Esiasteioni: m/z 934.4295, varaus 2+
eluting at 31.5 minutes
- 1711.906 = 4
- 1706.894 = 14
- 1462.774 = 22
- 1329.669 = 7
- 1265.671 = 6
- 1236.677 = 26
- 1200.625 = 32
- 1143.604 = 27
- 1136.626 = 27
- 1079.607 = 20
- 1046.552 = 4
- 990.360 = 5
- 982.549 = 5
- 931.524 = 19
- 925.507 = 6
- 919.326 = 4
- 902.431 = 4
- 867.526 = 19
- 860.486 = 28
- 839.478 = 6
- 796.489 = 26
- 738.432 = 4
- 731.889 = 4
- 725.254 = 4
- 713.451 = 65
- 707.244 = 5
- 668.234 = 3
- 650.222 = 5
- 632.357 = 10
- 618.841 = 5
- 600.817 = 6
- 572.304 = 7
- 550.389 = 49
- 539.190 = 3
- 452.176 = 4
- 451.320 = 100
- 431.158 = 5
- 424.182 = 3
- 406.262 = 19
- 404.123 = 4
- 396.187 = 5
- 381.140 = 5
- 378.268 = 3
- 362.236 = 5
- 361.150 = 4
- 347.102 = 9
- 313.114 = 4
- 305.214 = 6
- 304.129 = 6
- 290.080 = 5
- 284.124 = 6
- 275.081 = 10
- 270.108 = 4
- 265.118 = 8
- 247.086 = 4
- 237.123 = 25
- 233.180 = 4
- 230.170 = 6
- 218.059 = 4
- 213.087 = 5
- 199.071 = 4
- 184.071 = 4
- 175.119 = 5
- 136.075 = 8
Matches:
#1 TYGGC[+57.0215]EGPDAM[+15.9949]YVK[+304.2071] 0.99
Calculated mass: 1866.8453 Da | Share of listed intensity explained: 77% | Bond coverage: 10 of 13 | Source protein: Elongin-C (Eloc, P83940) | Organism: Mus musculus
Labelled peaks:
y1+ 451.32
y3+ 713.45
y2+ 550.39
y8+ 1200.63
y4+ 860.49
y8-CH4SO+ 1136.63
y7+ 1143.60
y4-CH4SO+ 796.49
a2+ 237.12
y7-CH4SO+ 1079.61
y5-CH4SO+ 867.53
y5+ 931.52
internal GGC[+57.0215] 275.08
internal GC[+57.0215]E 347.10
b2+ 265.12
immonium Y 136.08
y9+ 1329.67
y7++ 572.30
intact tag 305.21
y9-CH4SO+ 1265.67
b3-H2O+ 304.13
internal EGP 284.12
y8++ 600.82
internal PD 213.09
b10-H2O+ 990.36
y6-CH4SO+ 982.55
b7-H2O+ 707.24
internal C[+57.0215]E 290.08
internal PDAM[+15.9949] 431.16
b6-H2O+ 650.22
y6+ 1046.55
internal GPD 270.11
b7+ 725.25
parent-CH4SO++ 902.43
internal GC[+57.0215] 218.06
b9-H2O+ 919.33
internal GGC[+57.0215]E 404.12
b4-H2O+ 361.15
b5+ 539.19
b6+ 668.23

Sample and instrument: The sample is from Mus musculus. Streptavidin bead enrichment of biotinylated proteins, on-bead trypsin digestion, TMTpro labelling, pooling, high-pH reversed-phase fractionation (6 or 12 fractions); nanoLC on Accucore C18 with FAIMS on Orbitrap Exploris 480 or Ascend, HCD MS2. Protease: trypsin. Note that fragmentation was by HCD.